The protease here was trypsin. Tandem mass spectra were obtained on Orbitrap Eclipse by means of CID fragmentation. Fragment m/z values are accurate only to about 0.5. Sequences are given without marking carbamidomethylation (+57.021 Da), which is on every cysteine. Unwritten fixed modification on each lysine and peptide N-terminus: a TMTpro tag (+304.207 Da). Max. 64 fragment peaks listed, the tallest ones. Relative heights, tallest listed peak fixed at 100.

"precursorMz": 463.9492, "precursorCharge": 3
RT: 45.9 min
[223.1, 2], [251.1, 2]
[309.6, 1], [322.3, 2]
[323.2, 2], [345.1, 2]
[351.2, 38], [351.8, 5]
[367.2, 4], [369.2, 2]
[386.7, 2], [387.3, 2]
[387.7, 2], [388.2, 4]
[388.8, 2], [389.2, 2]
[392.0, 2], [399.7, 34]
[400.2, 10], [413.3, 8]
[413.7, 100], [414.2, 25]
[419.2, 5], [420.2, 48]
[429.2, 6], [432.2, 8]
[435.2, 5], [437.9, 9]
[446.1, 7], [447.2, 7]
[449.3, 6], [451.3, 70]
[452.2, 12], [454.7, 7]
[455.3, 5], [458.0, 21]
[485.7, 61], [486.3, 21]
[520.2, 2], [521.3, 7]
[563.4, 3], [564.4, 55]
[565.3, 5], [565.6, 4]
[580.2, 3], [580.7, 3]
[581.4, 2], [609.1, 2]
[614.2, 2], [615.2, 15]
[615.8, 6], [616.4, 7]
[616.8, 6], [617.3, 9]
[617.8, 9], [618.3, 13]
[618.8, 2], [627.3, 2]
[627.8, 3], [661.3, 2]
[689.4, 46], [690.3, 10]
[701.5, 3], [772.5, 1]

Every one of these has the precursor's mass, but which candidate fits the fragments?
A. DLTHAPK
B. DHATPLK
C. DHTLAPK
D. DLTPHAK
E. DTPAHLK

(E)
Matched b and y ions by option: 4 for A, 6 for B, 4 for C, 5 for D and 13 for E.

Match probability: 0.99
Assignments: 451.3 -> y1; 564.4 -> y2; 701.5 -> y3; 351.2 -> y3++; 772.5 -> y4; 386.7 -> y4++; 485.7 -> y6++; 420.2 -> b1; 521.3 -> b2; 618.3 -> b3; 689.4 -> b4; 413.7 -> b5++; 458.0 -> p-H2O+++; 452.2 -> y1 isotope; 565.3 -> y2 isotope; 690.3 -> b4 isotope